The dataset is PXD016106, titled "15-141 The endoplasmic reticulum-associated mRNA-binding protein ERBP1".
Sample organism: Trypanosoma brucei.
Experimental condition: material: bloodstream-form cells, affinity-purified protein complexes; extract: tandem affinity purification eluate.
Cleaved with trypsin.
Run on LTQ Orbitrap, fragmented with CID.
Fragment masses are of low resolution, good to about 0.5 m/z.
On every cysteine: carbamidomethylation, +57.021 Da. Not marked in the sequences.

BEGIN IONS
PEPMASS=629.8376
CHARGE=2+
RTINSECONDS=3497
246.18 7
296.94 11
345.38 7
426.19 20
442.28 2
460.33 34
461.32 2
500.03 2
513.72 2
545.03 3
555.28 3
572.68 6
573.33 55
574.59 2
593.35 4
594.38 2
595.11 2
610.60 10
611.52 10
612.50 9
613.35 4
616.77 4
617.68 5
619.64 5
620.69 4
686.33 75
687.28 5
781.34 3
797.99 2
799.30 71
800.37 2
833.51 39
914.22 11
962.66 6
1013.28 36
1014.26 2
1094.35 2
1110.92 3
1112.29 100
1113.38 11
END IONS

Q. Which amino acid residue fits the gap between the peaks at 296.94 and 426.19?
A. The spacing comes out at 129.25. That corresponds to glutamate (E), residue mass 129.04.

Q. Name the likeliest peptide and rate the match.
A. (pyro)-QGGAEFLLDVVK, almost certain, 99%

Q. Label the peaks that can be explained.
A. y2 246.18; b4 296.94; y3 345.38; b5 426.19; y4-H2O 442.28; y4 460.33; y4 isotope 461.32; y5 573.33; y11(2+) 574.59; y6 or b7 686.33; b8-H2O 781.34; b8 799.30; b8 isotope 800.37; y7 833.51; b9 914.22; y8 962.66; b10 1013.28; b10 isotope 1014.26; b11-H2O 1094.35; b11 1112.29; b11 isotope 1113.38

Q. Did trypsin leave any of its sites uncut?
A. Zero missed sites.

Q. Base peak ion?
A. m/z 1112.29 is b11: the first 11 residues (QGGAEFLLDVV), charge 1+.

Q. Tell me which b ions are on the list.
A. b4, b5, b8, b9, b10 and b11.

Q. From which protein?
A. Kinesin-like protein (Tb10.61.1750, Q388B7), residues 39 to 50.